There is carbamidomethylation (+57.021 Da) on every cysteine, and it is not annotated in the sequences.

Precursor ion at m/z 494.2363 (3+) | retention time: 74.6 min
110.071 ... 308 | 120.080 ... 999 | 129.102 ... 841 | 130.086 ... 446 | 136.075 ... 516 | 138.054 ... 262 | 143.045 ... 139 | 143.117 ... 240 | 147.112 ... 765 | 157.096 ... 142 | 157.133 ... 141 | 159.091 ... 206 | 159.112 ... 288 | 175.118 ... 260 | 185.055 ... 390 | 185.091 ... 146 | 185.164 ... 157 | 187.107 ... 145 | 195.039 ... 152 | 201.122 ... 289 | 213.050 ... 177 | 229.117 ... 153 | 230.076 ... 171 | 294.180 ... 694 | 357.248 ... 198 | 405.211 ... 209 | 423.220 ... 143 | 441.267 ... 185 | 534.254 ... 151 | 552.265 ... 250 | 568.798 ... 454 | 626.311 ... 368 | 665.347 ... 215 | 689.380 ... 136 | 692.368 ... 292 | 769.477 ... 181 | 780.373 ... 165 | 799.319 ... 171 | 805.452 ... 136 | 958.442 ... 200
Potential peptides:
- DNDSRIDLEEFK (99%)
Intensity explained: 58%
Backbone bonds with an ion: 8 of 11
Neutral mass: 1479.687 Da
Stretches of unproven order: D1-N2, S4-I6
Peak assignments:
110.071 ... 308 <?> | 120.080 ... 999 <imm F> | 129.102 ... 841 <y1-H2O> | 130.086 ... 446 <y1-NH3> | 136.075 ... 516 <?> | 138.054 ... 262 <?> | 143.045 ... 139 <?> | 143.117 ... 240 <?> | 147.112 ... 765 <y1> | 157.096 ... 142 <?> | 157.133 ... 141 <?> | 159.091 ... 206 <?> | 159.112 ... 288 <?> | 175.118 ... 260 <?> | 185.055 ... 390 <?> | 185.091 ... 146 <?> | 185.164 ... 157 <?> | 187.107 ... 145 <?> | 195.039 ... 152 <?> | 201.122 ... 289 <int(ID-CO)> | 213.050 ... 177 <b2-NH3> | 229.117 ... 153 <int(ID)> | 230.076 ... 171 <b2> | 294.180 ... 694 <y2> | 357.248 ... 198 <?> | 405.211 ... 209 <y3-H2O> | 423.220 ... 143 <y3> | 441.267 ... 185 <?> | 534.254 ... 151 <y4-H2O> | 552.265 ... 250 <y4> | 568.798 ... 454 <y9 2+> | 626.311 ... 368 <y10 2+> | 665.347 ... 215 <y5> | 689.380 ... 136 <?> | 692.368 ... 292 <?> | 769.477 ... 181 <?> | 780.373 ... 165 <y6> | 799.319 ... 171 <b7-NH3> | 805.452 ... 136 <?> | 958.442 ... 200 <?>

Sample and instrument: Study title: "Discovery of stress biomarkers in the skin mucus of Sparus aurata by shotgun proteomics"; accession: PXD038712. Organism of origin: Sparus aurata. Sample conditions: material: skin mucus; treatment: repeated net-handling. Enzyme used for proteolysis: trypsin. Spectra from Q Exactive.